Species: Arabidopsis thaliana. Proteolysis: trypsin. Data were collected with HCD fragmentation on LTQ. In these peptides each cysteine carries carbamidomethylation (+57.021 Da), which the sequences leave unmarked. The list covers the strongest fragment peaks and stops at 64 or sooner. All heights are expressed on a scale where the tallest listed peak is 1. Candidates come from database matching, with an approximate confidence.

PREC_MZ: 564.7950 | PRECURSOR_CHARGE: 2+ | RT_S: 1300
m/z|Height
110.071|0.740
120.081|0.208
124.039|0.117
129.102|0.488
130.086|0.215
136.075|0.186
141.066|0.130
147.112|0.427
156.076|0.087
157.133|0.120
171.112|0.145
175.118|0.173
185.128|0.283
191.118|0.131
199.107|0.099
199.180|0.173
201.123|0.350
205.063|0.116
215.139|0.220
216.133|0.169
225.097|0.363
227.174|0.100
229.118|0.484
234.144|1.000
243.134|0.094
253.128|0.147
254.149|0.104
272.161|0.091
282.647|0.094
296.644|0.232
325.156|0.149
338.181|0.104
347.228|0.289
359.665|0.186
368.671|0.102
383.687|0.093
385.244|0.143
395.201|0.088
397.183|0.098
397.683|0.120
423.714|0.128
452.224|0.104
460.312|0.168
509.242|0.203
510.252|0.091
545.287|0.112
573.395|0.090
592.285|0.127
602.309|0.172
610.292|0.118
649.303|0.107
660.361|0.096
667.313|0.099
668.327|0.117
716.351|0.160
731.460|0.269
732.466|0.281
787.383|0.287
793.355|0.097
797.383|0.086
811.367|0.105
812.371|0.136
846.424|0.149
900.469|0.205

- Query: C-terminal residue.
  Arginine (R).

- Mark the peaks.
  175.118 (y1), 201.123 (a2), 229.118 (b2), 510.252 (b5-NH3), 545.287 (y4), 602.309 (y5), 716.351 (y6), 787.383 (y7), 900.469 (y8)

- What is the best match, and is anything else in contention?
  VEIANGPCLR (99%)